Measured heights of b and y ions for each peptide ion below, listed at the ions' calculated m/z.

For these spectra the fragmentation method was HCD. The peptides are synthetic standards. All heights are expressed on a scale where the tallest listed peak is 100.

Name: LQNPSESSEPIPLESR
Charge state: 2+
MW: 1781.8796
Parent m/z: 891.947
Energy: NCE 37
m/z | Rel. Int. | ion
175.119 | 18 | y1
242.150 | 54 | b2
262.151 | 37 | y2
356.193 | 10 | b3
391.194 | 6 | y3
504.278 | 5 | y4
601.330 | 83 | y5
811.467 | 100 | y7
940.510 | 15 | y8
1027.542 | 31 | y9
1114.574 | 58 | y10
1243.616 | 24 | y11
1330.649 | 19 | y12
1427.701 | 56 | y13
1541.744 | 17 | y14

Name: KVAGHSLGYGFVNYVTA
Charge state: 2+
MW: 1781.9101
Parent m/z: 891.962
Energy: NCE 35
m/z | Rel. Int. | ion
191.103 | 71 | y2
228.171 | 8 | b2
290.171 | 8 | y3
299.208 | 13 | b3
457.248 | 5 | b9++
485.759 | 33 | b10++
493.288 | 24 | b5
559.293 | 85 | b11++
580.320 | 14 | b6
608.827 | 72 | b12++
665.849 | 100 | b13++
666.346 | 91 | y6
693.404 | 23 | b7
747.380 | 53 | b14++
750.426 | 15 | b8
913.489 | 28 | b9
970.510 | 29 | b10
1117.579 | 48 | b11
1216.647 | 26 | b12
1330.690 | 26 | b13

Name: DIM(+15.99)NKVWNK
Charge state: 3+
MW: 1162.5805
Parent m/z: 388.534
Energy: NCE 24
m/z | Rel. Int. | ion
147.113 | 5 | y1
224.121 | 1 | y3++
229.118 | 7 | b2
261.156 | 6 | y2
273.655 | 1 | y4++
309.649 | 1 | b5++
337.703 | 2 | y5++
376.154 | 2 | b3
394.724 | 10 | y6++
447.235 | 15 | y3
468.242 | 100 | y7++
490.197 | 1 | b4
524.784 | 6 | y8++
546.303 | 7 | y4
618.292 | 2 | b5
674.398 | 2 | y5
717.360 | 1 | b6
788.441 | 1 | y6

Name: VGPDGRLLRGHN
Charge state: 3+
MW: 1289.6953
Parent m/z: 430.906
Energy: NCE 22
m/z | Rel. Int. | ion
133.061 | 2 | y1
157.097 | 8 | b2
369.177 | 1 | b4
461.770 | 11 | y8++
519.284 | 3 | y9++
567.810 | 45 | y10++
579.828 | 7 | b11++
596.321 | 100 | y11++
596.326 | 100 | y5

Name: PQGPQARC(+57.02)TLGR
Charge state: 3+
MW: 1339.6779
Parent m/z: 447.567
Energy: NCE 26
m/z | Rel. Int. | ion
175.119 | 1 | y1
226.119 | 12 | b2
232.140 | 1 | y2
283.140 | 2 | b3
381.706 | 1 | y6++
417.224 | 2 | y7++
446.272 | 1 | y4
481.253 | 1 | y8++
498.738 | 1 | b9++
529.780 | 9 | y9++
558.291 | 100 | y10++
606.303 | 1 | y5
622.320 | 58 | y11++

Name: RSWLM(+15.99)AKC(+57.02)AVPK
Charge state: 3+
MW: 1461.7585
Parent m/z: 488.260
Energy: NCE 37
m/z | Rel. Int. | ion
147.113 | 43 | y1
244.140 | 4 | b2
244.166 | 100 | y2
343.234 | 4 | y3
345.673 | 7 | b5++
430.220 | 25 | b3
445.239 | 2 | b7++
460.738 | 1 | y8++
525.255 | 17 | b8++
543.304 | 49 | b4
560.773 | 22 | b9++
574.302 | 11 | y5
610.307 | 2 | b10++
610.320 | 2 | y10++
690.339 | 18 | b5
702.397 | 3 | y6
761.376 | 24 | b6
773.434 | 4 | y7
889.471 | 12 | b7

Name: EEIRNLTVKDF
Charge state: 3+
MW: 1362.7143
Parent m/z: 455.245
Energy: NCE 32
m/z | Rel. Int. | ion
166.086 | 34 | y1
259.092 | 6 | b2
281.113 | 15 | y2
305.166 | 3 | y5++
409.208 | 100 | y3
496.780 | 10 | y8++
508.277 | 45 | y4
528.278 | 6 | b4
553.322 | 17 | y9++
599.825 | 3 | b10++
609.324 | 36 | y5
617.843 | 5 | y10++
642.321 | 16 | b5
755.405 | 5 | b6
856.452 | 2 | b7

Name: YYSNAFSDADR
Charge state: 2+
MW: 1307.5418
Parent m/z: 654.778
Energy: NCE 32
m/z | Rel. Int. | ion
175.119 | 30 | y1
290.146 | 3 | y2
327.134 | 30 | b2
355.659 | 1 | y6++
361.183 | 35 | y3
414.166 | 7 | b3
448.199 | 1 | y8++
476.210 | 9 | y4
528.209 | 2 | b4
563.242 | 43 | y5
573.247 | 1 | y10++
599.246 | 4 | b5
710.310 | 55 | y6
746.314 | 1 | b6
781.348 | 28 | y7
895.390 | 23 | y8
948.373 | 1 | b8
982.422 | 100 | y9
1145.486 | 10 | y10

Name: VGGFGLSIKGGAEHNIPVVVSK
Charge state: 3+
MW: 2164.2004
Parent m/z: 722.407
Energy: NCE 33
m/z | Rel. Int. | ion
147.113 | 42 | y1
157.097 | 28 | b2
214.119 | 37 | b3
234.145 | 99 | y2
333.213 | 28 | y3
361.187 | 7 | b4
418.208 | 10 | b5
432.282 | 25 | y4
496.798 | 27 | y9++
531.293 | 5 | b6
587.317 | 7 | b13++
628.403 | 100 | y6
653.859 | 19 | y13++
655.846 | 22 | b14++
712.868 | 81 | b15++
717.907 | 26 | y14++
741.487 | 19 | y7
769.410 | 42 | b16++
774.449 | 12 | y15++
817.965 | 48 | y16++
855.530 | 19 | y8
867.470 | 20 | b18++
874.507 | 11 | y17++
903.018 | 39 | y18++
917.005 | 11 | b19++
976.552 | 9 | y19++
1033.573 | 18 | y21++
1173.626 | 12 | b13
1306.711 | 13 | y13

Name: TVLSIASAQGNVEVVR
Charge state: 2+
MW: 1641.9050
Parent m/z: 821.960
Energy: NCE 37
m/z | Rel. Int. | ion
175.119 | 43 | y1
201.123 | 100 | b2
274.187 | 10 | y2
314.207 | 11 | b3
373.256 | 17 | y3
401.239 | 11 | b4
601.367 | 8 | y5
772.431 | 29 | y7
900.490 | 30 | y8
971.527 | 31 | y9
1058.559 | 90 | y10
1129.596 | 91 | y11
1242.680 | 17 | y12
1329.712 | 22 | y13
1442.796 | 10 | y14

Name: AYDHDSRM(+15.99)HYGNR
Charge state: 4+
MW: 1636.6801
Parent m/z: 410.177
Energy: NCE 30
m/z | Rel. Int. | ion
175.119 | 28 | y1
235.108 | 12 | b2
255.127 | 12 | y4++
289.162 | 10 | y2
323.656 | 9 | y5++
346.183 | 100 | y3
397.174 | 4 | y6++
430.191 | 98 | y10+++
468.534 | 87 | y11+++
496.698 | 7 | b8++
509.247 | 85 | y4
518.741 | 50 | y8++
522.888 | 36 | y12+++
576.254 | 65 | y9++
602.221 | 36 | b5
644.784 | 18 | y10++
646.306 | 15 | y5
702.297 | 11 | y11++

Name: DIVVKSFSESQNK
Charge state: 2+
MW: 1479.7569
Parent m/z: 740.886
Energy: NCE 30
m/z | Rel. Int. | ion
147.113 | 9 | y1
229.118 | 68 | b2
261.156 | 17 | y2
328.187 | 100 | b3
389.214 | 3 | y3
427.255 | 20 | b4
476.246 | 18 | y4
527.762 | 25 | y9++
555.350 | 2 | b5
577.296 | 29 | y10++
605.289 | 6 | y5
626.830 | 32 | y11++
642.382 | 9 | b6
683.372 | 9 | y12++
692.321 | 16 | y6
789.451 | 2 | b7
839.389 | 20 | y7
876.483 | 1 | b8
926.421 | 77 | y8
1005.525 | 2 | b9
1054.516 | 55 | y9
1092.557 | 1 | b10
1153.585 | 31 | y10
1220.616 | 1 | b11
1252.653 | 7 | y11
1334.659 | 1 | b12

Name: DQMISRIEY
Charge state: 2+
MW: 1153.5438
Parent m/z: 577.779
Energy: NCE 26
m/z | Rel. Int. | ion
182.081 | 23 | y1
244.093 | 93 | b2
311.124 | 3 | y2
366.179 | 5 | b6++
375.133 | 32 | b3
456.236 | 2 | y7++
487.242 | 5 | b8++
488.217 | 4 | b4
520.266 | 1 | y8++
575.249 | 1 | b5
580.309 | 7 | y4
667.341 | 68 | y5
731.350 | 8 | b6
780.425 | 63 | y6
844.435 | 16 | b7
911.466 | 100 | y7
973.477 | 23 | b8

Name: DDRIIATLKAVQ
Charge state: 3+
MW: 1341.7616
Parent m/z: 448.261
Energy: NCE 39
m/z | Rel. Int. | ion
147.076 | 36 | y1
194.085 | 3 | b3++
223.142 | 1 | y4++
231.061 | 3 | b2
246.145 | 9 | y2
250.627 | 1 | b4++
279.684 | 1 | y5++
307.169 | 1 | b5++
317.182 | 2 | y3
330.208 | 1 | y6++
342.687 | 1 | b6++
387.162 | 100 | b3
393.211 | 1 | b7++
445.277 | 20 | y4
500.246 | 66 | b4
549.319 | 8 | b10++
558.361 | 9 | y5
598.854 | 1 | b11++
613.330 | 24 | b5
659.409 | 5 | y6
684.367 | 12 | b6
730.446 | 2 | y7
785.415 | 6 | b7
898.499 | 7 | b8
1026.594 | 1 | b9